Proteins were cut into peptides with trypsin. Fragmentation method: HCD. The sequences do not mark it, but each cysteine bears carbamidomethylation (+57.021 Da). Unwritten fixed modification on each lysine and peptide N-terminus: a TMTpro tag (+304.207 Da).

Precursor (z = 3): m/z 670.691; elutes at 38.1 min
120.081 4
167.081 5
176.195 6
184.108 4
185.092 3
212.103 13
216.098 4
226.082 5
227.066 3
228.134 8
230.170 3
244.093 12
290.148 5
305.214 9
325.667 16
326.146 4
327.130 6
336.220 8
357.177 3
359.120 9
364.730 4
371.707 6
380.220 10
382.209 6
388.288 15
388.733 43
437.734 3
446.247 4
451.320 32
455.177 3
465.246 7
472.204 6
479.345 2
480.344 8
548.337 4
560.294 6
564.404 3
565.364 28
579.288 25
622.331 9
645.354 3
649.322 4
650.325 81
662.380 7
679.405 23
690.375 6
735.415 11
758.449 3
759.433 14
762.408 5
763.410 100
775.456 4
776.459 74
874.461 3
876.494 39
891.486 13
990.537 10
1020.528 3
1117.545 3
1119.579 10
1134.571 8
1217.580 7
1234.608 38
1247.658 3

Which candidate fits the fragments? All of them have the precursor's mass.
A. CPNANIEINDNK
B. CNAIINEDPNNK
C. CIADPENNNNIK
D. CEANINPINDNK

CNAIINEDPNNK, option B.

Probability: 0.99
Fragment matches: 763.410 b4, 650.325 b3, 776.459 y4, 388.733 y4 2+, 876.494 b5, 1234.608 b8, 451.320 y1, 565.364 y2, 579.288 b2, 679.405 y3, 759.433 y4-NH3, 212.103 int. PN, 891.486 y5, 244.093 int. NE, 735.415 a4, 380.220 y4-NH3 2+, 1119.579 b7, 990.537 b6, 305.214 whole tag, 622.331 a3, 359.120 int. NED, 1134.571 y7, 228.134 int. IN, 1217.580 b8-NH3, 662.380 y3-NH3, 465.246 b1, 327.130 int. DPN, 472.204 int. INED, 226.082 int. NE-H2O, 216.098 int. NE-CO, 548.337 y2-NH3, 184.108 int. PN-CO, 446.247 y5 2+, 326.146 int. PNN, 1020.528 y6, 437.734 y5-NH3 2+, 1247.658 y8, 874.461 y5-NH3, 357.177 int. INE, 1117.545 y7-NH3, 758.449 y4-H2O